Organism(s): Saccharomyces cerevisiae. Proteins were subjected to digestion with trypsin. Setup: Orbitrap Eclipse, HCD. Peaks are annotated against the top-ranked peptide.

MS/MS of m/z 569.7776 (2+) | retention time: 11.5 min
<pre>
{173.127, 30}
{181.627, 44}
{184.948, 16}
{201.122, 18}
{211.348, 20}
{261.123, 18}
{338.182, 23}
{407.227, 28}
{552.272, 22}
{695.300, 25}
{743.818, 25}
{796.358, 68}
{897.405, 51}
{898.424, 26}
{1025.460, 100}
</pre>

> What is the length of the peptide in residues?
A total of 10 residues.

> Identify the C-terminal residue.
Residue: arginine (R).

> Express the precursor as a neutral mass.
1137.541 Da, i.e. (m/z − 1.00728) × 2.

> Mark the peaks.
{"y2 +YR": 338.18, "y6": 796.36, "y7 +T": 897.41, "y9 +GA": 1025.46}

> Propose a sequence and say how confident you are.
IGATTNNEYR 99%

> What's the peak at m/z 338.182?
m/z 338.182, ion y2, the last 2 residues (YR), charge 1+.

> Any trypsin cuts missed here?
The peptide contains none.